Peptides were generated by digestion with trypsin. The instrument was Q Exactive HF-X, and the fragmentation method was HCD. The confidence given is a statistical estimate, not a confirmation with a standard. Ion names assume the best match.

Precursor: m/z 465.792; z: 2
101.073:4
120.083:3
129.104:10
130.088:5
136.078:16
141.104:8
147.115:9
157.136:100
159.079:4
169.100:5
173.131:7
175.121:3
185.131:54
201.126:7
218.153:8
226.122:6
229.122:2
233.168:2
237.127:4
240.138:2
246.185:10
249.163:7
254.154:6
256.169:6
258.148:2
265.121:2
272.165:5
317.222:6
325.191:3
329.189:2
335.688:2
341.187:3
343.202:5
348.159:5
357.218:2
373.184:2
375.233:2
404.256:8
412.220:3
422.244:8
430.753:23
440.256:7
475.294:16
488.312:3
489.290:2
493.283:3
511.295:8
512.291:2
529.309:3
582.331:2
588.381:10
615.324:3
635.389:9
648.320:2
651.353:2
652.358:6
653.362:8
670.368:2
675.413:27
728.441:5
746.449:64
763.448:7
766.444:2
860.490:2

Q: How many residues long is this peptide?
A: Residue count: 10.

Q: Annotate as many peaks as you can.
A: 147.115 y1 +K, 218.153 y2 +A, 317.222 y3 +V, 404.256 y4 +S, 475.294 y5 +A, 588.381 y6 +L, 675.413 y7 +S, 746.449 y8 +A, 185.131 b2 +AL, 256.169 b3 +A, 343.202 b4 +S, 129.104 y1-H2O, 130.088 y1-NH3, 201.126 y2-NH3, 728.441 y8-H2O, 325.191 b4-H2O, 157.136 a2, 159.079 internal-AS, 240.138 internal-ASV-H2O, 254.154 internal-LAS-H2O, 258.148 internal-ASV, 272.165 internal-LAS, 329.189 internal-ASVA

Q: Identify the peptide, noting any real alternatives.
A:
1) ALASLASVAK (0.99)

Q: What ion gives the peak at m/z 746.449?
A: That peak, m/z 746.449, is y8: the last 8 residues (ASLASVAK), charge 1+.